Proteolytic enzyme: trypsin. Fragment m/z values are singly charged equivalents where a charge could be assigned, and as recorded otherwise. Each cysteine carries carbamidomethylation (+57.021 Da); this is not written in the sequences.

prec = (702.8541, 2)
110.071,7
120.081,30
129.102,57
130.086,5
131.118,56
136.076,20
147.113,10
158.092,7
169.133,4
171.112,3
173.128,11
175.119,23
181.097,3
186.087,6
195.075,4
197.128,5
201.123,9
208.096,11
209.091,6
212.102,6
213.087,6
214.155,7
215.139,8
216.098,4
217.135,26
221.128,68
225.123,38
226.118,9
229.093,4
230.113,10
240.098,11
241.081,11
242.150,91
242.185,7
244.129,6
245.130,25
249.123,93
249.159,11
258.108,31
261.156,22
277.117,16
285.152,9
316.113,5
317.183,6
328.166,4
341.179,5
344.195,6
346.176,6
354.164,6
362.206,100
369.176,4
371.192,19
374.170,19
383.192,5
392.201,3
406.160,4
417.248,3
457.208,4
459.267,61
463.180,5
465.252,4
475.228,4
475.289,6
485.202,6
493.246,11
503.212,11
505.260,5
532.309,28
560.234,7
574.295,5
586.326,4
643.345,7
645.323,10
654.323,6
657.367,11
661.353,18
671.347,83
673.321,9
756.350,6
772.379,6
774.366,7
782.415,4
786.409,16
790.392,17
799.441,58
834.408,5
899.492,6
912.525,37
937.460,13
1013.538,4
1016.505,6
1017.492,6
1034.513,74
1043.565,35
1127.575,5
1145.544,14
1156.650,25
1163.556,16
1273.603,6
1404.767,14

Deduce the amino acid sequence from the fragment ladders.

Precursor neutral mass is 1403.694 Da (m/z 702.8541, charge state 2+).

The y-ion series, read from the C-terminus, with a start of 19.018 (water plus a proton):
y1 147.113: +128.095 = K
y2 261.156: +114.043 = N
y3 362.206: +101.050 = T
y4 475.289: +113.083 = L/I
y5 532.309: +57.020 = G
y6 661.353: +129.044 = E
y7 790.392: +129.039 = E
y8 937.460: +147.068 = F
y9 1034.513: +97.053 = P
y10 1163.556: +129.043 = E
Remainder from the last y ion to MH+: 241.14 = a gap, perhaps L/I + Q

With a proton (1.007) as the starting point, the b ladder from the N-terminus reads:
b2 242.150: +241.143 = a gap, perhaps L/I + Q
b3 371.192: +129.042 = E

Sequence with mass gaps: <gap 241.143>EPFEEGLTNK. L is written for L/I.

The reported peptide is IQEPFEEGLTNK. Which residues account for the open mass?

IQ weighs 241.143, for the gap of 241.143.
Peptide mass: 1403.693 Da (calculated).

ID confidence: firm, 99%
Peaks accounted for:
Imm-F 120.081
y1-18 129.102
y1-17 130.086
y1 147.113
a2 214.155
b2-17 225.123
b2 242.150
y2-17 244.129
y2 261.156
internal EEG 316.113
y3-18 344.195
b3-17 354.164
y3 362.206
b3 371.192
internal EPF 374.170
internal FEE 406.160
internal FEEG 463.180
y4 475.289
internal EPFE 503.212
y5 532.309
internal PFEEG 560.234
y6-18 643.345
y6 661.353
internal PFEEGL 673.321
y7-18 772.379
y7 790.392
y8 937.460
y9-18 1016.505
y9-17 1017.492
y9 1034.513
y10-18 1145.544
y10 1163.556
y11-18 1273.603